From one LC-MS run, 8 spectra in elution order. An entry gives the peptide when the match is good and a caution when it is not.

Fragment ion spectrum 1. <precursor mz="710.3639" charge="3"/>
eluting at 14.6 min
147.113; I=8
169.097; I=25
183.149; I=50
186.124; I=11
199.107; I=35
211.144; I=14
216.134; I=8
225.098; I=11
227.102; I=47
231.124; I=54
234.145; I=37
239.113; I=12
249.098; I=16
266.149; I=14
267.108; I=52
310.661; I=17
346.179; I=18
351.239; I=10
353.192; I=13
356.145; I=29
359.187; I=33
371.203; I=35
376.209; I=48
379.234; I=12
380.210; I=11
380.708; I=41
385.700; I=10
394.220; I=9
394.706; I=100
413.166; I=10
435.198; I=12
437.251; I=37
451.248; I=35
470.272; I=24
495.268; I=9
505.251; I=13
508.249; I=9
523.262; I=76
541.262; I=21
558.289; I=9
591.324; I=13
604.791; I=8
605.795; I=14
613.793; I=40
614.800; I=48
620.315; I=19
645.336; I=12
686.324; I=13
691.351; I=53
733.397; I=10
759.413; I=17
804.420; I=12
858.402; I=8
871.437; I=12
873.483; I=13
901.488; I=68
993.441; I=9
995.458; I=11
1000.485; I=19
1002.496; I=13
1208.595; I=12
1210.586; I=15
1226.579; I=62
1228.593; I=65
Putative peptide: GAKHEPAPIPEEGKW[+31.9898]VHSK
Posterior probability: 85%
Not ruled out: something unlisted, probability 15%
Modifications: dioxidation on W15
Monoisotopic mass: 2128.0702 Da
Explained intensity: 71%
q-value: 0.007
Peak labels:
- b8++, 394.706
- b5, 523.262
- b9, 901.488
- y10, 1228.593
- b7, 691.351
- internal HE, 267.108
- internal PI-CO, 183.149
- b4-H2O, 376.209
- y10++, 614.800
- internal EP, 227.102
- y2, 234.145
- y3, 371.203
- internal EP-CO, 199.107
- b9++, 451.248
- internal PEE, 356.145
- internal PA, 169.097
- y4, 470.272
- internal PEEGK, 541.262
- b6, 620.315
- b7++, 346.179
- b6++, 310.661
- internal HE-H2O, 249.098
- y10-H2O, 1210.586
- internal PI, 211.144
- y10-H2O++, 605.795
- internal PAP, 266.149
- y8, 1002.496
- b5-H2O, 505.251
- y3-H2O, 353.192
- internal HE-CO, 239.113
- internal PAPI, 379.234
- internal HEPA, 435.198
- b16-NH3++, 871.437
- internal GK, 186.124
- internal HS, 225.098
- b8-H2O++, 385.700
- internal PEEG, 413.166
- a5, 495.268
- b4, 394.220
- y2-H2O, 216.134
- y1, 147.113

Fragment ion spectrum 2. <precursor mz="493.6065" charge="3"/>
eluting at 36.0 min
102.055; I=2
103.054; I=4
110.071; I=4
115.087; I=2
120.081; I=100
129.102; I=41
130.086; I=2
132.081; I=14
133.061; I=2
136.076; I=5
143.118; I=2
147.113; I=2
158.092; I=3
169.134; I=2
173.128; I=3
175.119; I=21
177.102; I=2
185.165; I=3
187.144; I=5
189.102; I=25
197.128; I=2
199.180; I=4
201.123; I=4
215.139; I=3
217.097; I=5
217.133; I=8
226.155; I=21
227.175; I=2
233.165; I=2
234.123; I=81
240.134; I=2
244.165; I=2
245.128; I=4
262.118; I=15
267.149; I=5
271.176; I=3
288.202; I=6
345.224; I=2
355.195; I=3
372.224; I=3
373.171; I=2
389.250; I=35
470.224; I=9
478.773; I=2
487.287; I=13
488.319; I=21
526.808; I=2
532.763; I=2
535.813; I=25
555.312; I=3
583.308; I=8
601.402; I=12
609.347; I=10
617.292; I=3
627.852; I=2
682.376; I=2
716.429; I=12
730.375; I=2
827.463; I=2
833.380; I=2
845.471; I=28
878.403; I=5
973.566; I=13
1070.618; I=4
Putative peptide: [+57.0215]-GFFPKEDLVTLR
Posterior probability: 70%
Not ruled out: something unlisted, probability 30%
Peak labels:
- immonium F, 120.081
- a2, 234.123
- y3, 389.250
- y7, 845.471
- y9++, 535.813
- y4, 488.319
- y1, 175.119
- internal PK, 226.155
- b2, 262.118
- y8++, 487.287
- y8, 973.566
- y6, 716.429
- y5, 601.402
- y10++, 609.347
- internal PKED, 470.224
- internal FP-CO, 217.133
- internal PKEDL, 583.308
- y2, 288.202
- internal TL-CO, 187.144
- b7, 878.403
- internal VT, 201.123
- internal FP, 245.128
- y9, 1070.618
- internal PKE, 355.195
- y2-NH3, 271.176
- internal VT-CO, 173.128
- internal TL, 215.139
- y1-NH3, 158.092
- y3-NH3, 372.224
- y7-H2O, 827.463
- y8-NH3++, 478.773
- y9-H2O++, 526.808
- immonium E, 102.055
- internal TL-H2O, 197.128
- internal KED, 373.171
- internal PKEDLV, 682.376

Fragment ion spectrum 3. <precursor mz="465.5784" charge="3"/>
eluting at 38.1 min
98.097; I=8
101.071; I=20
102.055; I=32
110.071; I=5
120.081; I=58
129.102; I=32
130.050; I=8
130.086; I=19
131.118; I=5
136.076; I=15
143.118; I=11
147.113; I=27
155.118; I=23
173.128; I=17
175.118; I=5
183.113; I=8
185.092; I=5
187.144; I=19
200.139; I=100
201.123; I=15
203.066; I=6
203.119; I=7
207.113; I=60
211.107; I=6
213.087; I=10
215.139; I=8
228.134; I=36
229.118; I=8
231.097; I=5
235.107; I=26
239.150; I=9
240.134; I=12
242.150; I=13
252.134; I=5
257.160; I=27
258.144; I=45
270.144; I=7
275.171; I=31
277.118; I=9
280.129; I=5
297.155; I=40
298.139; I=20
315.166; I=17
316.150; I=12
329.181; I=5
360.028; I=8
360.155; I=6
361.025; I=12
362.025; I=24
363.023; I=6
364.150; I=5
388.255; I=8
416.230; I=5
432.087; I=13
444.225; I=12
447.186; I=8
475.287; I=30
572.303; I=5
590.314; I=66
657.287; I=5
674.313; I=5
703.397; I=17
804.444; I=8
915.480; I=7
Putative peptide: [+57.0215]-GLSFETLDSIQK
Posterior probability: 75%
Not ruled out: something unlisted, probability 25%
Peak labels:
- a2, 200.139
- y5, 590.314
- internal SF-CO, 207.113
- immonium F, 120.081
- y2-NH3, 258.144
- b3-H2O, 297.155
- b2, 228.134
- y1-H2O, 129.102
- immonium E, 102.055
- y2, 275.171
- y4, 475.287
- y1, 147.113
- y2-H2O, 257.160
- internal SF, 235.107
- internal LDS-H2O, 298.139
- immonium Q, 101.071
- internal TL-CO, 187.144
- y1-NH3, 130.086
- internal LS-CO, 173.128
- b3, 315.166
- y6, 703.397
- internal LS, 201.123
- internal IQ, 242.150
- internal LDS, 316.150
- b4-H2O, 444.225
- internal ET-H2O, 213.087
- internal FE, 277.118
- y3, 388.255
- internal LD, 229.118
- y7, 804.444
- internal TL, 215.139
- internal LS-H2O, 183.113
- y8-H2O, 915.480
- internal DS, 203.066
- b6-H2O, 674.313
- internal SFE, 364.150
- y5-H2O, 572.303
- internal SIQ, 329.181
- internal ET, 231.097

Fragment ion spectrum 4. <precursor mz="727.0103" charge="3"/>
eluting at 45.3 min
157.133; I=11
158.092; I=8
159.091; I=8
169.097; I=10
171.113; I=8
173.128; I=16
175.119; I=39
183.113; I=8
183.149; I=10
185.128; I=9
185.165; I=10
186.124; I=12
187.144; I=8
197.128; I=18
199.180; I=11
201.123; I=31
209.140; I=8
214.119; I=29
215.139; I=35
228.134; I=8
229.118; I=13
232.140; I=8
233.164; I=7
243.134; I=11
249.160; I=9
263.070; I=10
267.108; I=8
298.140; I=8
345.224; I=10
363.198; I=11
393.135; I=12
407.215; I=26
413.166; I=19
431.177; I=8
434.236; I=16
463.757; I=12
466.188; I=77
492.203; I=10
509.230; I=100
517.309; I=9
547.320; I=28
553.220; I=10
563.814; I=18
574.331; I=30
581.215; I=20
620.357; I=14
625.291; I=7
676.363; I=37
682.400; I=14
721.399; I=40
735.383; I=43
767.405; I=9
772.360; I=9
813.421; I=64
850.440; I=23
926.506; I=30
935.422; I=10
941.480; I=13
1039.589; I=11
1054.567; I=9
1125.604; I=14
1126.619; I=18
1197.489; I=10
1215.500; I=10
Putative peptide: EIEDRFYM[+15.9949]DLEFGTAGLR isolated at M+1
Posterior probability: 90%
Not ruled out: n/a
Modifications: oxidation on M8
Monoisotopic mass: 2177.0099 Da
Explained intensity: 22%
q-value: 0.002
Peak labels:
- y7, 721.399
- y1, 175.119
- a2, 215.139
- y6, 574.331
- y8, 850.440
- b2, 243.134
- y3, 345.224
- b7-H2O, 935.422
- b9, 1215.500
- b9-H2O, 1197.489
- y5, 517.309
- b6-H2O, 772.360
- y1-NH3, 158.092
- b5-H2O, 625.291

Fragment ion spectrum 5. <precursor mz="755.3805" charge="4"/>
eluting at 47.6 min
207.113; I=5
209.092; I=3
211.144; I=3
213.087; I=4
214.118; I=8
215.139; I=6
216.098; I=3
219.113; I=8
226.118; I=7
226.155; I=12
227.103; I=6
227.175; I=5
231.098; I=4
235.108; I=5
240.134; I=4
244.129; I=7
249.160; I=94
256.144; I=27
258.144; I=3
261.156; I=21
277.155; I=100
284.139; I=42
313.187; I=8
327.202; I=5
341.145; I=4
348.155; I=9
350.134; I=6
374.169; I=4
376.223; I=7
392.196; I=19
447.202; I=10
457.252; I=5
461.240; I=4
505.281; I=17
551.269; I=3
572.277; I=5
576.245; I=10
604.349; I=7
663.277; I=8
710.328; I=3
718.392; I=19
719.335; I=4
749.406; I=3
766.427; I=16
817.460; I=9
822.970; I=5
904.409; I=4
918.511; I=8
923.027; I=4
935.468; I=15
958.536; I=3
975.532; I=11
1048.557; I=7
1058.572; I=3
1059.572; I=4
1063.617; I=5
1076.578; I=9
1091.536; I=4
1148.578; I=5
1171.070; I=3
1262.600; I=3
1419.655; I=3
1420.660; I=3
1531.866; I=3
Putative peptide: LYVPWYESPKPEFTGM[+15.9949]TGTVNVLMNK isolated at M+1
Posterior probability: 85%
Not ruled out: something unlisted, probability 15%
Modifications: oxidation on M16
Monoisotopic mass: 3016.4715 Da
Explained intensity: 73%
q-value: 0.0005
Peak labels:
- b2, 277.155
- a2, 249.160
- internal PW, 284.139
- internal PW-CO, 256.144
- y2, 261.156
- y3, 392.196
- y6, 718.392
- y4, 505.281
- internal PK, 226.155
- y9, 975.532
- internal PWY, 447.202
- internal PWYE, 576.245
- y7, 817.460
- y10, 1076.578
- y8, 918.511
- internal SPK, 313.187
- internal VN, 214.118
- internal PWYES, 663.277
- b3, 376.223
- y2-NH3, 244.129
- y5, 604.349
- internal PE, 227.103
- internal NVL, 327.202
- internal GTV-H2O, 240.134
- internal PEF, 374.169
- y10-H2O 13C, 1059.572
- internal GTV, 258.144
- internal PE-H2O, 209.092
- y21-H2O++, 1171.070
- y10-H2O, 1058.572

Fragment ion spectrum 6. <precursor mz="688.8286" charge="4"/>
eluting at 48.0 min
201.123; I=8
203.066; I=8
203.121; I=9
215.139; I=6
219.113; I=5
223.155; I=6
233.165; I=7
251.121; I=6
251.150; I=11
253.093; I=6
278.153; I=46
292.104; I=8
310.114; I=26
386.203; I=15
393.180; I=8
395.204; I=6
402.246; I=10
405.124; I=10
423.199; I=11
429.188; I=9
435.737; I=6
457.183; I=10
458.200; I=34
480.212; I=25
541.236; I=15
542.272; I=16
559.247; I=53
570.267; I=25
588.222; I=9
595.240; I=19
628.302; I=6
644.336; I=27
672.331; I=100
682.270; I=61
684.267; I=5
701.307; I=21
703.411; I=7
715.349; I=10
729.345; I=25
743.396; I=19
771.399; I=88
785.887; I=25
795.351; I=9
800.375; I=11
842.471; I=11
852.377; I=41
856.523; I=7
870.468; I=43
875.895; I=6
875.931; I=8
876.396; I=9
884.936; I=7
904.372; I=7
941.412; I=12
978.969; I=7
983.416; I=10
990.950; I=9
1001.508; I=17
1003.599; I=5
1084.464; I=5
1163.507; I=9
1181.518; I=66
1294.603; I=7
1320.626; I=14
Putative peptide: RGEDTIVVMFGDHLPTMGLSDSDMK isolated at M+1
Posterior probability: 99%
Not ruled out: n/a
Modifications: none
Monoisotopic mass: 2750.2714 Da
Explained intensity: 82%
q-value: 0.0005
Peak labels:
- b6, 672.331
- b7, 771.399
- y11, 1181.518
- y6, 682.270
- b5, 559.247
- y2, 278.153
- b8, 870.468
- y8, 852.377
- b4, 458.200
- a6, 644.336
- internal GDH, 310.114
- y4, 480.212
- b13++, 729.345
- b14++, 785.887
- y5, 595.240
- b9, 1001.508
- b5-H2O, 541.236
- b7++, 386.203
- b12, 1320.626
- y17++, 941.412
- a8, 842.471
- internal HL, 251.150
- internal GDHL, 423.199
- y9, 983.416
- internal FGDH, 457.183
- internal SDSD, 405.124
- y16++ 13C, 876.396
- y18++, 990.950
- y11-H2O, 1163.507
- y7, 795.351
- internal LS, 201.123
- b16-H2O++, 875.931
- y3, 393.180
- internal SD, 203.066
- y12, 1294.603
- b18++, 978.969
- b16++, 884.936
- internal TI, 215.139
- y16++, 875.895
- internal DH, 253.093
- b8++, 435.737
- internal HL-CO, 223.155
- y10, 1084.464

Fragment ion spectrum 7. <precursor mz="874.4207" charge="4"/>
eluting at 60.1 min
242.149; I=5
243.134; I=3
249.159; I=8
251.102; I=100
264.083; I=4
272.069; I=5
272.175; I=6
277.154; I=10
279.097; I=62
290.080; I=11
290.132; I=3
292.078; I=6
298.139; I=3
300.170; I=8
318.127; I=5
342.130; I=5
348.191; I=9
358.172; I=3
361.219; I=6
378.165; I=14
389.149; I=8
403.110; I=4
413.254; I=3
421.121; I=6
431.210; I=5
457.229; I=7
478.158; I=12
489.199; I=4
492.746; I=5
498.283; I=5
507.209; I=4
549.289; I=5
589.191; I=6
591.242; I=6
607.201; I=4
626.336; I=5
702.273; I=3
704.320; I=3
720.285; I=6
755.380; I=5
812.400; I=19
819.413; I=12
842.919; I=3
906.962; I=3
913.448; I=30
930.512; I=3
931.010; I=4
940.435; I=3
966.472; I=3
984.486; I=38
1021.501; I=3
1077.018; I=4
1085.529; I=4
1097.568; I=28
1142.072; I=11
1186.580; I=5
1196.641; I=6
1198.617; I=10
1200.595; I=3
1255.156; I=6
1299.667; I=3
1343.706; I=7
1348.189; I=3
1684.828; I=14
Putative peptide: DYVEC[+57.0215]MWLILQNDKPEDFVIATGEQHSVR isolated at M+2
Posterior probability: 99%
Not ruled out: n/a
Modifications: carbamidomethylation on C5
Monoisotopic mass: 3491.6490 Da
Explained intensity: 86%
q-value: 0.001
Peak labels:
- a2, 251.102
- b2, 279.097
- y9, 984.486
- y8, 913.448
- y10, 1097.568
- y7, 812.400
- b3, 378.165
- y15, 1684.828
- internal C[+57.0215]MW, 478.158
- y20++, 1142.072
- internal EC[+57.0215], 290.080
- y21++, 1198.617
- internal VEC[+57.0215], 389.149
- internal WL, 300.170
- y8++, 457.229
- y12, 1343.706
- y3, 361.219
- internal EC[+57.0215]M, 421.121
- internal C[+57.0215]M, 292.078
- y22++, 1255.156
- internal C[+57.0215]MWL, 591.242
- y11, 1196.641
- internal WL-CO, 272.175
- internal MW, 318.127
- y9++, 492.746
- y5, 626.336
- internal EC[+57.0215]-H2O, 272.069
- internal LQ, 242.149
- y6, 755.380
- y4, 498.283
- internal PED, 342.130
- y10++, 549.289
- internal MWL, 431.210
- y19-NH3++, 1077.018
- y19++, 1085.529
- internal EC[+57.0215]MW, 607.201
- b4, 507.209
- internal C[+57.0215]M-CO, 264.083
- b4-H2O, 489.199
- internal EC[+57.0215]M-H2O, 403.110
- y23++, 1348.189
- y15++, 842.919
- internal MW-CO, 290.132
- y18++, 1021.501
- y16++, 906.962
- internal WLI, 413.254
- internal NDK, 358.172
- y9-H2O, 966.472

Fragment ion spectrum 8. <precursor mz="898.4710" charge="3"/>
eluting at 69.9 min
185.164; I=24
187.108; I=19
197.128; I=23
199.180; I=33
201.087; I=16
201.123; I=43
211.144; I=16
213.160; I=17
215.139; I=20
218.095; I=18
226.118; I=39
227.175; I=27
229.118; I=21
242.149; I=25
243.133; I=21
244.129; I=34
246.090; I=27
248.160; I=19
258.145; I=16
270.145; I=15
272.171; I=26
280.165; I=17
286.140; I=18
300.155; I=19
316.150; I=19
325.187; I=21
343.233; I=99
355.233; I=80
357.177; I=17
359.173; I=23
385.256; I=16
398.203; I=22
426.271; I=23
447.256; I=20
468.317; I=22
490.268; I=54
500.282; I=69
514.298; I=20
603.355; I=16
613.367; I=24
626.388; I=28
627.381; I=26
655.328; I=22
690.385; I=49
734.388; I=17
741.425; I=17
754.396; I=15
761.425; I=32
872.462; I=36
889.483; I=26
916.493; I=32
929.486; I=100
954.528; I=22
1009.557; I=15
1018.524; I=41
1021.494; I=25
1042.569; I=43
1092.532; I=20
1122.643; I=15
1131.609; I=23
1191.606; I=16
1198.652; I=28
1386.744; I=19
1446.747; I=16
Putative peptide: GVSVTAFEGVEAVTDVLEQASIM[+15.9949]PVK isolated at M+1
Posterior probability: 90%
Not ruled out: n/a
Modifications: oxidation on M23
Monoisotopic mass: 2691.3677 Da
Explained intensity: 36%
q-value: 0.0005
Peak labels:
- y3, 343.233
- y4, 490.268
- y6, 690.385
- y9, 1018.524
- b3-H2O, 226.118
- y8-NH3, 872.462
- b3, 244.129
- y7, 761.425
- y6-CH4SO, 626.388
- y8, 889.483
- y10, 1131.609
- y4-CH4SO, 426.271
- y9-CH4SO, 954.528
- b4-H2O, 325.187
- internal VEA, 300.155
- internal VTD, 316.150
- internal EGV, 286.140
- internal GVEA, 357.177
- y13, 1446.747
- y5, 603.355

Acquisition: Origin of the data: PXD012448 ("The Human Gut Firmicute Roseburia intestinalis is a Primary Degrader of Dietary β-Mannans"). The specimen is from Roseburia intestinalis L1-82. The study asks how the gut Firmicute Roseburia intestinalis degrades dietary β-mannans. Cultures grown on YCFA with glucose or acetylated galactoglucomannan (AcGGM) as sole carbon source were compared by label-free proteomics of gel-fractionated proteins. Sample conditions: strain: L1-82; genome: PRJNA30005; medium: YCFA with 0.5% glucose; time: mid-exponential phase. Cleavage enzyme: trypsin. The spectra come from Q Exactive, and fragmentation was by HCD.